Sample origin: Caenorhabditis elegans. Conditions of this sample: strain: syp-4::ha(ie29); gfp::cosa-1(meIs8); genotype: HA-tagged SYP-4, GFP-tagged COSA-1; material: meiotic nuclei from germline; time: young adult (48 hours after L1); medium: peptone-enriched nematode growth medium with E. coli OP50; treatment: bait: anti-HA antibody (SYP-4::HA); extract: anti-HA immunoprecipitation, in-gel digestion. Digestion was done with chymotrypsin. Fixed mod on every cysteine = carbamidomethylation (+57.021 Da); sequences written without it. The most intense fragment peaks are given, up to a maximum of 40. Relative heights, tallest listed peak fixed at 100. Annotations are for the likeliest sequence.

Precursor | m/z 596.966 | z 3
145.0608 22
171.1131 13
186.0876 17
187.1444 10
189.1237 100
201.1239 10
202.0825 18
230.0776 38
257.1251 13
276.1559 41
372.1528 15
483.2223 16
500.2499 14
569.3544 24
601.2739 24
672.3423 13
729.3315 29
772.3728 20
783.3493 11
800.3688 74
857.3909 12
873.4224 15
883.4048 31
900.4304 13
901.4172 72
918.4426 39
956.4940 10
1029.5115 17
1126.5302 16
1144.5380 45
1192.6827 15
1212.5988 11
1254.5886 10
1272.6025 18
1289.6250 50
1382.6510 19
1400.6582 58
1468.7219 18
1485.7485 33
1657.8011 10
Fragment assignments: 145.06 [internal-SG] | 171.11 [y2-H2O] | 186.09 [internal-GQ] | 189.12 [y2] | 201.12 [internal-IS] | 202.08 [a2] | 230.08 [b2] | 257.13 [internal-AGQ] | 276.16 [y3] | 372.15 [internal-DAGQ] | 601.27 [b5] | 729.33 [b6] | 772.37 [a7] | 783.35 [b7-NH3] | 800.37 [b7] | 873.42 [a8] | 883.40 [b8-H2O] | 901.42 [b8] | 1029.51 [b9] | 1126.53 [b10-H2O] | 1144.54 [b10] | 1254.59 [b12-H2O] | 1272.60 [b12] | 1382.65 [b13-H2O] | 1400.66 [b13] | 1657.80 [b16]
Candidates: {"NDSQRQATKDAGQISGL": "99%"}
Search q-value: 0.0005; Protein: Heat shock protein hsp-6 (hsp-6, P11141); Protein's organism: Caenorhabditis elegans; Neutral mass: 1787.876 Da